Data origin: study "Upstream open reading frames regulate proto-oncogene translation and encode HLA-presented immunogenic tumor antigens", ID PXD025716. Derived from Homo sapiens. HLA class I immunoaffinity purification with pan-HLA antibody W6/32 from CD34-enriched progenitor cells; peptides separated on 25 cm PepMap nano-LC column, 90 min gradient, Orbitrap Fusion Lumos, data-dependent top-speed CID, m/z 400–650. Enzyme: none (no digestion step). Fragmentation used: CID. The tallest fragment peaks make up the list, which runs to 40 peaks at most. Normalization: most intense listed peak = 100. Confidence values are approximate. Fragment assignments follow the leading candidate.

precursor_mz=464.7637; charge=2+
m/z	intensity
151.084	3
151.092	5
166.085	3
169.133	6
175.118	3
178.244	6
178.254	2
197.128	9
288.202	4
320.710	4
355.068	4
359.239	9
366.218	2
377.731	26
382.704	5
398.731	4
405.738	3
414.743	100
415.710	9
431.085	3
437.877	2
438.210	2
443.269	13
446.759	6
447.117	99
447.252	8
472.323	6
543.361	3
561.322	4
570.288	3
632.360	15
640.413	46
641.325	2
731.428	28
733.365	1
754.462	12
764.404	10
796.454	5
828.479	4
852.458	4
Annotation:
* 640.413 = y6
* 377.731 = y7++
* 754.462 = y7
* 359.239 = y3
* 472.323 = y4
* 288.202 = y2
* 320.710 = y6++
* 570.288 = b6
* 175.118 = y1
* 543.361 = y5
* 641.325 = b7
Best hit: SSNPALALR (prob. 0.99)
Molecular formula: C39H69N13O13
Calculated mass: 927.5138 Da
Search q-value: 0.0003
Source protein: KICSTOR complex protein SZT2 (SZT2, Q5T011)
Protein positions: 378-386